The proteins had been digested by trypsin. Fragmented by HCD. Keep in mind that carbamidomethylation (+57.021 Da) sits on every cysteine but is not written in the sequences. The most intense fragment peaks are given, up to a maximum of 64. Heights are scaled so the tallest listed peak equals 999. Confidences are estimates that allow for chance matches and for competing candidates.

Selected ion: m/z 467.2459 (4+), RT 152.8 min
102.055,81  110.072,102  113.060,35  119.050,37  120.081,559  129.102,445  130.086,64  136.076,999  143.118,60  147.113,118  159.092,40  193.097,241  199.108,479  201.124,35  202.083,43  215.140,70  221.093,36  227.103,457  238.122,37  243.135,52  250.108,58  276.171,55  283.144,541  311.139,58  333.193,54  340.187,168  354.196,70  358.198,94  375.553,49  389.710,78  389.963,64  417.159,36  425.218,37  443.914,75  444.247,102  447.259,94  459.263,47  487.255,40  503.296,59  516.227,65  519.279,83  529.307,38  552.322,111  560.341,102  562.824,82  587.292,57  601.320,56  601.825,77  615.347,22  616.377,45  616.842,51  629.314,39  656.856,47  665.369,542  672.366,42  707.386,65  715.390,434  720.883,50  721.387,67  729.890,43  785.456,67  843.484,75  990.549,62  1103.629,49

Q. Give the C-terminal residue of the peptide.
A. Lysine, K.

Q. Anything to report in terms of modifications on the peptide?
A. No modifications to list.

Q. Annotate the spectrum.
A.
147.113  y1 +K
333.193  y2 +W
715.390  y5 +PER
358.198  y5^2+
843.484  y6 +K
990.549  y7 +F
1103.629  y8 +L
552.322  y8^2+
616.842  y9^2+ +E
665.369  y10^2+ +P
443.914  y10^3+
729.890  y11^2+ +E
519.279  y12^3+ +P
389.710  y12^4+
311.139  b2 +YF
129.102  y1-18
130.086  y1-17
656.856  y10-17^2+
720.883  y11-18^2+
283.144  a2
199.108  internal-PE-28
215.140  internal-EL-28
227.103  internal-PE
243.135  internal-EL
276.171  internal-FK
340.187  internal-PEL
487.255  internal-PELF
615.347  internal-PELFK
102.055  imm. E
120.081  imm. F
136.076  imm. Y
159.092  imm. W
389.963  y12^4+ iso1
444.247  y10^3+ iso1
721.387  y11-18^2+ iso1

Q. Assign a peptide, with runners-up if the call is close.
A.
1. YFPEPELFKPERWK [secure]